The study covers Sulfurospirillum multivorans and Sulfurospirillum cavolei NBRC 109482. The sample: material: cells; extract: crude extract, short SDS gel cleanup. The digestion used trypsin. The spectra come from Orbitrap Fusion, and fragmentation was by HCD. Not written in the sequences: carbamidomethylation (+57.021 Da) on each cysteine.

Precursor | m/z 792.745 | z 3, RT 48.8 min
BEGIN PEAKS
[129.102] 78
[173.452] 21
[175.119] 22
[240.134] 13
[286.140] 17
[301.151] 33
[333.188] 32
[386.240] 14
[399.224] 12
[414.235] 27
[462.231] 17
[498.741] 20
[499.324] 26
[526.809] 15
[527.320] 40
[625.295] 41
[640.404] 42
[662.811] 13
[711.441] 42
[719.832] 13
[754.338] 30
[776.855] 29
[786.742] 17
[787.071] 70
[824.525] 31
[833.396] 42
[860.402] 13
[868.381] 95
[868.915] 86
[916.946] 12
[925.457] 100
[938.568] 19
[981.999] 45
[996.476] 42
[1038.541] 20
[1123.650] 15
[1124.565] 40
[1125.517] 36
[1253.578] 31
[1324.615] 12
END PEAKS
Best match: KGDLLLALNNAQEKNEYESAR (0.99)
Modifications: none; Formula: C101H166N30O36; Intensity explained: 92%; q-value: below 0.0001; Organism: Sulfurospirillum multivorans; Observed mass: 2375.213 Da
Peaks accounted for: 175.119: y1, 333.188: y3, 462.231: y4, 625.295: y5, 754.338: y6, 868.381: y7, 996.476: y8, 498.741: y8^2+, 1125.517: y9, 1253.578: y10, 1324.615: y11, 662.811: y11^2+, 719.832: y12^2+, 776.855: y13^2+, 833.396: y14^2+, 868.915: y15^2+, 925.457: y16^2+, 981.999: y17^2+, 1038.541: y18^2+, 1124.565: y20^2+, 301.151: b3, 414.235: b4, 527.320: b5, 640.404: b6, 711.441: b7, 824.525: b8, 938.568: b9, 526.809: b10^2+, 1123.650: b11, 860.402: y15-NH3^2+, 916.946: y16-NH3^2+, 386.240: a4, 499.324: a5, 786.742: precursor-H2O^3+, 787.071: precursor-NH3^3+, 286.140: internal GDL, 399.224: internal GDLL